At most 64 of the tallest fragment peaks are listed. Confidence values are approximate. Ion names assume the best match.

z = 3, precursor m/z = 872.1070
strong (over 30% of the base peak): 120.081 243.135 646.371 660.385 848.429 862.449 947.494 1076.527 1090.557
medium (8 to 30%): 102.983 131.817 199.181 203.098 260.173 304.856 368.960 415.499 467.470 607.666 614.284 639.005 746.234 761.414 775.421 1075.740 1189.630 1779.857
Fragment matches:
- 646.371: y6+
- 848.429: y8+
- 947.494: y9+
- 1076.527: y10+
- 1189.630: y11+
- 243.135: b2+
- 614.284: b5+
Best hit: IENQEGVD[Methyl]NIDAILEVSDGLMVAR [15%]; IENQEGVDNID[Methyl]AILEVSDGLMVAR [15%]; IENQE[Methyl]GVDNIDAILEVSDGLMVAR [5%]
Same sequence; the site is what is uncertain.
Precursor neutral mass: 2613.299 Da

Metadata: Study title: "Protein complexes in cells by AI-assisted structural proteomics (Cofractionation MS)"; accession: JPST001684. The sample material stems from Bacillus subtilis subsp. subtilis str. 168. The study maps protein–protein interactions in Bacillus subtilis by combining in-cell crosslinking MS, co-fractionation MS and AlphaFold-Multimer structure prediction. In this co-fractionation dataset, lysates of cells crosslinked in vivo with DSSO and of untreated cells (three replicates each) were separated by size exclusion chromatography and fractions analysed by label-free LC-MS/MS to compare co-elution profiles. The sample: strain: 168. Protease: trypsin. The measurements were made on Q Exactive.